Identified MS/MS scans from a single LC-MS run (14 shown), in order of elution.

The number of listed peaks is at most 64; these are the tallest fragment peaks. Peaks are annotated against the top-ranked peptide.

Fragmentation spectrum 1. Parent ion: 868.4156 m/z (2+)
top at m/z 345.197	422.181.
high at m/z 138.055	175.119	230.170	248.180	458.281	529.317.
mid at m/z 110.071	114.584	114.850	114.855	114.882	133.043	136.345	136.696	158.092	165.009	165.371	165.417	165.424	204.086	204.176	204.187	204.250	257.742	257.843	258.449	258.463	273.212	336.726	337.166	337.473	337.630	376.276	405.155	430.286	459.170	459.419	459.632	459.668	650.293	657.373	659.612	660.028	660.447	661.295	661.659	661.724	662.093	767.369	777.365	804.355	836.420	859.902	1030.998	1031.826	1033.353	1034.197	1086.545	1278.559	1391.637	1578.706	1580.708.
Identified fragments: 133.043 C(cam) immonium | 158.092 y_1-NH3 | 175.119 y_1 | 230.170 tag ion | 345.197 b_1 | 405.155 y_3-NH3 | 422.181 y_3 | 430.286 a_2 | 458.281 b_2 | 529.317 b_3 | 650.293 y_5 | 657.373 b_4
Proposed sequence: (+229.16)-DLAQQNGELDSC(+57.02)R at M+1
Match confidence: fairly high, 90%
Lower-ranked matches: (+229.16)-DLAQQN(+0.98)GELDSC(+57.02)R (very low, 5%)
Backbone bonds with an ion: 7 of 12 | Order not shown by the fragments: Q5-E8, L9-D10, S11-C12

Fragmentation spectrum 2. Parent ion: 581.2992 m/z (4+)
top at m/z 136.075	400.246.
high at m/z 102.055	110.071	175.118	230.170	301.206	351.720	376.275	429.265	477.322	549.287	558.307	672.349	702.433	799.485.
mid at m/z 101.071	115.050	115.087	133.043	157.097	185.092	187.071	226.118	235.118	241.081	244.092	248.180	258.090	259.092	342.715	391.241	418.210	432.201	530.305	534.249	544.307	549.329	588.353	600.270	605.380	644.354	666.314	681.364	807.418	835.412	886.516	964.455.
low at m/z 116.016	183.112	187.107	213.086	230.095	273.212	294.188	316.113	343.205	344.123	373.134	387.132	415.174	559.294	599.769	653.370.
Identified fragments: 101.071 Q immonium | 102.055 E immonium | 115.050 int. GG | 136.075 Y immonium | 157.097 int. SP-CO | 185.092 int. SP | 187.071 int. EG | 187.107 int. VS | 226.118 int. PQ | 230.170 tag ion | 241.081 int. EE-H2O | 244.092 int. EN | 259.092 int. EE | 273.212 a_1 | 294.188 y_3-H2O++ | 301.206 b_1 | 316.113 int. GEE | 342.715 y_4-H2O++ | 343.205 y_4-NH3++ | 351.720 y_4++ | 373.134 int. EGGE | 376.275 y_1 | 391.241 y_5-H2O++ | 400.246 y_5++ | 429.265 b_2 | 477.322 y_2 | 558.307 b_3 | 588.353 y_3-NH3 | 605.380 y_3 | 644.354 a_4 | 672.349 b_4 | 702.433 y_4 | 799.485 y_5 | 807.418 a_5 | 835.412 b_5 | 886.516 y_6 | 964.455 b_6
Proposed sequence: (+229.16)-AQENYEGGEEVSPPQTK(+229.16) at M+1
Match confidence: high, 99%
Backbone bonds with an ion: 12 of 16 | Order not shown by the fragments: G7-V11

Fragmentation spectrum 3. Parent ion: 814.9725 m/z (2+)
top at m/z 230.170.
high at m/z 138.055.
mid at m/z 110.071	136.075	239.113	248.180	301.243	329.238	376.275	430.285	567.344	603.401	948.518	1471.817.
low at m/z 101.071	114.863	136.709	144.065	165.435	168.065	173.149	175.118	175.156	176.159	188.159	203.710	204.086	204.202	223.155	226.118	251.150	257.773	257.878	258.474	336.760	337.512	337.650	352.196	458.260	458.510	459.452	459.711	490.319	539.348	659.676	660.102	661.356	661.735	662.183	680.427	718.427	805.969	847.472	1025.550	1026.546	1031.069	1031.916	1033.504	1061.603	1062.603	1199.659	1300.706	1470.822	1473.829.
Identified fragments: 110.071 H immonium | 230.170 tag ion | 301.243 a_1 | 329.238 b_1 | 352.196 int. THL | 376.275 y_1 | 430.285 b_2 | 490.319 y_2 | 539.348 a_3 | 567.344 b_3 | 603.401 y_3 | 680.427 b_4 | 718.427 y_4 | 847.472 y_5 | 948.518 y_6 | 1025.550 b_7 | 1026.546 b_7 isotope | 1061.603 y_7 | 1062.603 y_7 isotope
Proposed sequence: (+229.16)-VTHLTEDLNK(+229.16) at M+1
Match confidence: high, 99%
Backbone bonds with an ion: 9 of 9 | Order not shown by the fragments: none

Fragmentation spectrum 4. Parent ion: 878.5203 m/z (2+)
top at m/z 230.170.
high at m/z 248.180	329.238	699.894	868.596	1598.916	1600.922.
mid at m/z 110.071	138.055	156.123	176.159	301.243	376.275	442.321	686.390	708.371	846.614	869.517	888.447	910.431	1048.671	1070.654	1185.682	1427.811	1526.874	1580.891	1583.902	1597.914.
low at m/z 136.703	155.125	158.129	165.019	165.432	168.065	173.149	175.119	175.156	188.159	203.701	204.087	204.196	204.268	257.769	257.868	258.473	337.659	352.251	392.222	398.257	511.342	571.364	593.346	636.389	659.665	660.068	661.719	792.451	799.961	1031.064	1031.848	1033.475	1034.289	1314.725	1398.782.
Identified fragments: 230.170 tag ion | 301.243 a_1 | 329.238 b_1 | 376.275 y_1 | 442.321 b_2 | 571.364 b_3 | 593.346 y_6++ | 708.371 b_4 | 846.614 y_3 | 869.517 parent-H2O++ | 910.431 b_6 | 1048.671 y_5 | 1185.682 y_6 | 1314.725 y_7 | 1427.811 y_8
Proposed sequence: (+229.16)-VLEDSDLK(+229.16)K(+229.16) plus a sodium ion in place of a proton (+21.982 Da), site not determined
Match confidence: fairly high, 90%

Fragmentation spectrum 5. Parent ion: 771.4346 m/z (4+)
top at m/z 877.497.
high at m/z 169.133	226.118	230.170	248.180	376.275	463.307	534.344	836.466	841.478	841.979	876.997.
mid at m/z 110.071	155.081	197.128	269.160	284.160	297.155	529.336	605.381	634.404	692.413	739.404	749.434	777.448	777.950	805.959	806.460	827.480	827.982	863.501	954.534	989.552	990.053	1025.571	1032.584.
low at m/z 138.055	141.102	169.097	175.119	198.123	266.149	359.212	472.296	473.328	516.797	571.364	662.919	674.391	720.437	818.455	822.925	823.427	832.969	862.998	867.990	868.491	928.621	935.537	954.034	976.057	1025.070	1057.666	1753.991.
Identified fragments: 141.102 int. AP-CO | 155.081 int. PG | 169.097 int. AP | 169.133 int. PV-CO | 197.128 int. PV | 226.118 int. APG | 230.170 tag ion | 266.149 int. PVS-H2O | 284.160 int. PVS | 297.155 int. GAAP | 359.212 b_1 | 376.275 y_1 | 463.307 y_2 | 472.296 b_2 | 516.797 y_9++ | 529.336 b_5++ | 534.344 y_3 | 571.364 b_3 | 605.381 y_4 | 634.404 b_7++ | 662.919 b_8++ | 692.413 y_5 | 749.434 y_6 | 777.448 b_10++ | 777.950 b_10++ isotope | 805.959 b_11++ | 806.460 b_11++ isotope | 818.455 y_7-H2O | 832.969 b_12-NH3++ | 836.466 y_7 | 841.478 b_12++ | 841.979 b_12++ isotope | 867.990 b_13-H2O++ | 868.491 b_13-NH3++ | 876.997 b_13++ | 877.497 b_13++ isotope | 928.621 b_4 | 935.537 y_8 | 954.034 b_15++ | 954.534 b_15++ isotope | 989.552 b_16++ | 990.053 b_16++ isotope | 1025.070 b_17++ | 1025.571 b_17++ isotope | 1032.584 y_9 | 1057.666 b_5
Proposed sequence: (+229.16)-ELVK(+229.16)EPLGNDGAAPGAAPVSGSAASK(+229.16) at M+2
Match confidence: high, 99%
Backbone bonds with an ion: 22 of 25 | Order not shown by the fragments: P6-L7, N9-D10, P14-G15

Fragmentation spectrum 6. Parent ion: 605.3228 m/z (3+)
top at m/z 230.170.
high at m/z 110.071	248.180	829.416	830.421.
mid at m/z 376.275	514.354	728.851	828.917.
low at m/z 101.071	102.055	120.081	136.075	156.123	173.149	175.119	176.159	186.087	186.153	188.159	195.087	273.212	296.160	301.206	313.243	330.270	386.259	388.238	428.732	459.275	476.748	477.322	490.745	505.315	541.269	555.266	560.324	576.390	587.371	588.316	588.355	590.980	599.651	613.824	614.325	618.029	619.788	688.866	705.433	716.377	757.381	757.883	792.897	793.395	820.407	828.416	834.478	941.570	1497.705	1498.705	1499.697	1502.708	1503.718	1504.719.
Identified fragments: 101.071 Q immonium | 102.055 E immonium | 230.170 tag ion | 273.212 a_1 | 301.206 b_1 | 376.275 y_1 | 388.238 b_2 | 459.275 b_3 | 477.322 y_2 | 560.324 a_4 | 576.390 y_3 | 588.316 b_4 | 599.651 parent-NH3+++ | 613.824 y_8++ | 614.325 y_8++ isotope | 705.433 y_4 | 716.377 b_5 | 757.381 y_11++ | 834.478 y_5
Proposed sequence: (+229.16)-ASAEQIEEEVTK(+229.16) with a sodium ion in place of a proton (+21.982 Da) (unlocalised)
Match confidence: fairly high, 90%

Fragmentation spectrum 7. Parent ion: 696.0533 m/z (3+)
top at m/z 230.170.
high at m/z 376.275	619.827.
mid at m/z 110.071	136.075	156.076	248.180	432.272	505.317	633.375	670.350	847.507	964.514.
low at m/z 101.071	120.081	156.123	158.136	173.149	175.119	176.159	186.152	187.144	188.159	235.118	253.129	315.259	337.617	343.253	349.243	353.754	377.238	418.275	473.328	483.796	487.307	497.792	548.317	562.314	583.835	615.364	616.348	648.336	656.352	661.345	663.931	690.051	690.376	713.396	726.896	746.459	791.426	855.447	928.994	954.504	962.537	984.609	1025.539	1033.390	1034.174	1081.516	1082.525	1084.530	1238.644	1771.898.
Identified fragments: 101.071 Q immonium | 120.081 F immonium | 230.170 tag ion | 349.243 a_1 | 376.275 y_1 | 377.238 b_1 | 432.272 b_3++ | 487.307 y_2-H2O | 497.792 b_4++ | 505.317 y_2 | 562.314 b_5++ | 615.364 y_3-H2O | 616.348 y_3-NH3 | 619.827 b_6++ | 633.375 y_3 | 661.345 b_7-H2O++ | 670.350 b_7++ | 690.051 parent-NH3+++ | 726.896 b_8++ | 746.459 y_4 | 847.507 y_5 | 855.447 b_10++ | 962.537 y_6 | 1238.644 b_6
Proposed sequence: (+229.16)-FK(+229.16)EMEDTIQEK(+229.16) at M+1
Match confidence: high, 99%
Backbone bonds with an ion: 9 of 10 | Order not shown by the fragments: K2-E3

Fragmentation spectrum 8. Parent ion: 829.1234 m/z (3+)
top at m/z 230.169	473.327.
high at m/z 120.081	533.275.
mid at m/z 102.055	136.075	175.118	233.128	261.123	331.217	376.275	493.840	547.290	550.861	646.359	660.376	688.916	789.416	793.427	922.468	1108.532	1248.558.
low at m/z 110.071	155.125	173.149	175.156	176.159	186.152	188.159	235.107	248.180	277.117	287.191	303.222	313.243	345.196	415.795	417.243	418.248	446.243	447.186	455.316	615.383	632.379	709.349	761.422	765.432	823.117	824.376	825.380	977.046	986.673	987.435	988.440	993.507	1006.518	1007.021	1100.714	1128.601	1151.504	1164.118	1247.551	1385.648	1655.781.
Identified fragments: 102.055 E immonium | 120.081 F immonium | 230.169 tag ion | 277.117 int. FE | 303.222 a_1 | 331.217 b_1 | 376.275 y_1 | 415.795 y_3++ | 418.248 b_2 | 455.316 y_2-H2O | 473.327 y_2 | 493.840 y_5++ | 533.275 b_3 | 550.861 y_6++ | 615.383 y_7++ | 646.359 b_4 | 688.916 y_8++ | 765.432 a_5 | 793.427 b_5 | 823.117 parent-NH3+++ | 922.468 b_6 | 986.673 y_5 | 993.507 b_7 | 1006.518 b_14++ | 1007.021 b_14++ isotope | 1100.714 y_6 | 1108.532 b_8
Proposed sequence: (+229.16)-TSDIFEADFENGVK(+229.16)PK(+229.16) at M+1
Match confidence: high, 99%
Backbone bonds with an ion: 14 of 15 | Order not shown by the fragments: G12-V13

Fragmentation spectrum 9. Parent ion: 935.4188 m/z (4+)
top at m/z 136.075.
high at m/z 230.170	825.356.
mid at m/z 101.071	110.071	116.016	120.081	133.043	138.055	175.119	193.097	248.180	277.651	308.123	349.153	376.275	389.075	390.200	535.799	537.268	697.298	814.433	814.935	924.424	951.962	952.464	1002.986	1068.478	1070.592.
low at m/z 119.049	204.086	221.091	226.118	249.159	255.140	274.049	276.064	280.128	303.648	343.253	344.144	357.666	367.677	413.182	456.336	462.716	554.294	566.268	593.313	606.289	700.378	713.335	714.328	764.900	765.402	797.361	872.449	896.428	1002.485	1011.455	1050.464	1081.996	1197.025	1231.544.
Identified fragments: 101.071 Q immonium | 120.081 F immonium | 133.043 C(cam) immonium | 136.075 Y immonium | 175.119 y_1 | 193.097 int. GY-CO | 221.091 int. GY | 230.170 tag ion | 276.064 int. DC(+57.02) | 308.123 int. SGY | 344.144 int. LDD | 390.200 b_1 | 535.799 y_6++ | 537.268 b_2 | 566.268 y_4 | 593.313 y_7++ | 697.298 b_3 | 700.378 y_9++ | 713.335 y_5 | 764.900 y_10++ | 765.402 y_10++ isotope | 797.361 a_4 | 814.433 y_11++ | 814.935 y_11++ isotope | 825.356 b_4 | 896.428 a_5 | 924.424 b_5 | 951.962 y_13++ | 952.464 y_13++ isotope | 1002.485 y_14++ | 1002.986 y_14++ isotope | 1011.455 b_6 | 1050.464 b_7-H2O | 1068.478 b_7 | 1070.592 y_6 | 1231.544 b_8
Proposed sequence: (+229.16)-C(+57.02)FC(+57.02)QVSGYLDDC(+57.02)TC(+57.02)DVETIDK(+229.16)FNNYR at M+1
Match confidence: high, 99%
Backbone bonds with an ion: 18 of 25 | Order not shown by the fragments: L9-C12, C14-D15, T18-I19, N23-Y25

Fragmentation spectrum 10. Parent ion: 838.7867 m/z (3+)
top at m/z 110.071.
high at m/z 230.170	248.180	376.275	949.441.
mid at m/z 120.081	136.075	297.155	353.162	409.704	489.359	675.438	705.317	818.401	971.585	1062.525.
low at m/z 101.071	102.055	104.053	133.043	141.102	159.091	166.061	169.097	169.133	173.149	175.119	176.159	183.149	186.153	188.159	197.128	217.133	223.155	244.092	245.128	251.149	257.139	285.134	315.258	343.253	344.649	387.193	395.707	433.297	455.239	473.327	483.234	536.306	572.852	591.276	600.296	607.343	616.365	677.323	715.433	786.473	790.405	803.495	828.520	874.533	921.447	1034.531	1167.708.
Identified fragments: 101.071 Q immonium | 104.053 M immonium | 110.071 H immonium | 120.081 F immonium | 133.043 C(cam) immonium | 141.102 int. PA-CO | 159.091 W immonium | 169.097 int. PA | 169.133 int. PV-CO | 197.128 int. PV | 217.133 int. FP-CO | 223.155 int. IH-CO | 230.170 tag ion | 245.128 int. FP | 251.149 int. IH | 257.139 int. HF-CO | 285.134 int. HF | 297.155 int. PAQ | 376.275 y_1 | 483.234 int. PAQW | 489.359 y_2 | 591.276 b_3 | 600.296 b_8++ | 675.438 y_3 | 677.323 a_4 | 705.317 b_4 | 786.473 y_4-NH3 | 790.405 a_5 | 803.495 y_4 | 818.401 b_5 | 874.533 y_5 | 921.447 a_6 | 949.441 b_6 | 971.585 y_6 | 1034.531 a_7 | 1062.525 b_7 | 1167.708 y_8
Proposed sequence: (+229.16)-SC(+57.02)NNIMIHFPVPAQWIK(+229.16) at M+1
Match confidence: high, 99%
Backbone bonds with an ion: 13 of 16 | Order not shown by the fragments: S1-N3, P10-V11

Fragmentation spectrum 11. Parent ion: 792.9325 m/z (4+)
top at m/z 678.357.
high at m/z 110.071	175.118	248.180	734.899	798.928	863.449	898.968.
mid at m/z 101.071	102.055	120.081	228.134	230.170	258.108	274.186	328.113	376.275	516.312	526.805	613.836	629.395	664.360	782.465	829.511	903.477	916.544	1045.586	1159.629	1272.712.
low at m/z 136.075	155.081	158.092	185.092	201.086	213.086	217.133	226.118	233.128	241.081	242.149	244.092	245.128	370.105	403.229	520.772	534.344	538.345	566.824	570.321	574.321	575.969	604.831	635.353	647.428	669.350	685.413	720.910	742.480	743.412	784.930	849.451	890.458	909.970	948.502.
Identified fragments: 101.071 Q immonium | 102.055 E immonium | 158.092 y_1-NH3 | 175.118 y_1 | 201.086 int. EA | 228.134 int. LN | 230.170 tag ion | 242.149 int. LQ | 244.092 int. NE | 258.108 int. QE | 274.186 y_2 | 403.229 y_3 | 516.312 y_4 | 526.805 b_8++ | 570.321 b_9++ | 604.831 b_10-H2O++ | 613.836 b_10++ | 629.395 y_5 | 669.350 b_11-H2O++ | 678.357 b_11++ | 734.899 b_12++ | 742.480 y_6 | 798.928 b_13++ | 829.511 y_7 | 863.449 b_14++ | 890.458 b_15-NH3++ | 898.968 b_15++ | 916.544 y_8 | 948.502 b_16++ | 1045.586 y_9 | 1159.629 y_10 | 1272.712 y_11
Proposed sequence: (+229.16)-VNGRPLADSSELQEAVLNESSLLLEVR at M+1
Match confidence: high, 99%
Backbone bonds with an ion: 19 of 26 | Order not shown by the fragments: V1-D8

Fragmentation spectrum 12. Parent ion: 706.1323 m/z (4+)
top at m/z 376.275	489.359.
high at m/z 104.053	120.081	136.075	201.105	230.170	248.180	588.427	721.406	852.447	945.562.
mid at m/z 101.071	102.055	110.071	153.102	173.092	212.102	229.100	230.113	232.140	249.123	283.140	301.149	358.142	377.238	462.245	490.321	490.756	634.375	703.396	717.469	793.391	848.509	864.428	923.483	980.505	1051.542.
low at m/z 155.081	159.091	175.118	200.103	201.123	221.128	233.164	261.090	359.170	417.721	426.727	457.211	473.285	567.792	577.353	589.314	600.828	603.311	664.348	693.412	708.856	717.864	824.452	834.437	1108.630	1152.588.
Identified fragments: 101.071 Q immonium | 102.055 E immonium | 104.053 M immonium | 120.081 F immonium | 136.075 Y immonium | 155.081 int. AT-H2O | 173.092 int. AT | 200.103 int. AQ | 201.105 int. PM-CO | 201.123 int. IS | 212.102 int. QT-H2O | 221.128 int. TF-CO | 229.100 int. PM | 230.113 int. QT | 230.170 tag ion | 249.123 int. TF | 261.090 int. ME | 283.140 int. TAQ-H2O | 301.149 int. TAQ | 358.142 int. PME | 376.275 y_1 | 377.238 b_1 | 457.211 int. PMEV | 473.285 y_6++ | 489.359 y_2 | 490.321 b_2 | 577.353 b_3 | 588.427 y_3 | 634.375 b_4 | 693.412 a_5 | 703.396 b_5-H2O | 717.469 y_4 | 721.406 b_5 | 824.452 a_6 | 834.437 b_6-H2O | 848.509 y_5 | 852.447 b_6 | 923.483 b_7 | 945.562 y_6 | 980.505 b_8 | 1051.542 b_9 | 1108.630 y_7 | 1152.588 b_10
Proposed sequence: (+229.16)-FISGSMAGATAQTFIYPMEVLK(+229.16) at M+1
Match confidence: high, 99%
Backbone bonds with an ion: 17 of 21 | Order not shown by the fragments: A11-I15

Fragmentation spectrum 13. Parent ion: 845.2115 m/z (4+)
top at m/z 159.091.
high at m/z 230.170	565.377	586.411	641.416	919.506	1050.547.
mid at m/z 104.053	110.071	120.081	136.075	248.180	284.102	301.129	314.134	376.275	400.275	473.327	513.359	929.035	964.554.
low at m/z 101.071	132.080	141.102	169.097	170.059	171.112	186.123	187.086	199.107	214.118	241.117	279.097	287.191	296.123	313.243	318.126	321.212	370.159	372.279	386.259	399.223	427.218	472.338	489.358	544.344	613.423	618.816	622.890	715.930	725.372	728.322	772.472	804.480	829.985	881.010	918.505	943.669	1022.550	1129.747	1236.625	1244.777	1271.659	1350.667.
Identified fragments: 101.071 Q immonium | 104.053 M immonium | 136.075 Y immonium | 141.102 int. AP-CO | 159.091 W immonium | 169.097 int. AP | 171.112 int. VA | 186.123 int. NV-CO | 199.107 int. PT | 214.118 int. NV | 230.170 tag ion | 279.097 int. YD | 287.191 b_1 | 296.123 int. PTD-H2O | 301.129 int. WN | 314.134 int. PTD | 318.126 int. MW | 372.279 a_2 | 376.275 y_1 | 400.275 b_2 | 427.218 int. PTDL | 472.338 y_4++ | 489.358 y_2 | 513.359 b_3 | 544.344 int. WK(+229.16) | 565.377 y_5++ | 586.411 y_3 | 613.423 a_4 | 622.890 y_6++ | 641.416 b_4 | 715.930 y_7++ | 728.322 int. PTDLWD | 772.472 y_8++ | 804.480 b_5 | 829.985 y_9++ | 919.506 b_6 | 929.035 y_11++ | 943.669 y_4 | 964.554 y_12++ | 1022.550 a_7 | 1050.547 b_7 | 1129.747 y_5 | 1236.625 b_8 | 1244.777 y_6 | 1350.667 b_9
Proposed sequence: (+229.16)-GILQYDMWNVAPTDLWDWK(+229.16)PLK(+229.16) at M+1
Match confidence: high, 99%
Backbone bonds with an ion: 20 of 21 | Order not shown by the fragments: P12-T13

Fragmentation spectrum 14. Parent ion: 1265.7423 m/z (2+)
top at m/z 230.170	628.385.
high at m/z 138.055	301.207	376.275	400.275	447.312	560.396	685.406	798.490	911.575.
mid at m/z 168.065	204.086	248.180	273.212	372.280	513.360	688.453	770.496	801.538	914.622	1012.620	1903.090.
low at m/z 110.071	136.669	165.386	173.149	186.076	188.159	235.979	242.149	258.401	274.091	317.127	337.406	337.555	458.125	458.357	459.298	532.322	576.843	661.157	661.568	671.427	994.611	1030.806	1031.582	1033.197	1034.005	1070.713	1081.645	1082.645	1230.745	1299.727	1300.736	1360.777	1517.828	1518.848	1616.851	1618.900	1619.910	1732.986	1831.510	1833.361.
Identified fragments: 230.170 tag ion | 242.149 int. LQ | 273.212 a_1 | 301.207 b_1 | 317.127 int. C(+57.02)GV | 372.280 a_2 | 376.275 y_1 | 400.275 b_2 | 447.312 y_2 | 513.360 b_3 | 560.396 y_3 | 628.385 b_4 | 671.427 y_4-NH3 | 685.406 b_5 | 688.453 y_4 | 770.496 a_6 | 798.490 b_6 | 801.538 y_5 | 911.575 b_7 | 914.622 y_6 | 994.611 b_8-H2O | 1012.620 b_8 | 1070.713 y_8 | 1081.645 b_9-H2O | 1082.645 b_9-H2O isotope | 1230.745 y_9 | 1299.727 b_11 | 1300.736 b_11 isotope | 1618.900 y_13 | 1619.910 y_13 isotope
Proposed sequence: (+229.16)-AVLDGLLTSAEC(+57.02)GVLLQLAK(+229.16) at M+1
Match confidence: high, 99%
Backbone bonds with an ion: 16 of 19 | Order not shown by the fragments: S9-E11, G13-V14

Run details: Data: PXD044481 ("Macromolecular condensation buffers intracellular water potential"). The sample was prepared from Mus musculus. Conditions of this sample: material: primary lung fibroblasts; tmt channels: control, hypoosmotic, hyperosmotic, low temperature, high temperature (duplicates) mixed in one run. The peptides come from proteins digested with trypsin. Instrument: Q Exactive (fragmentation by HCD).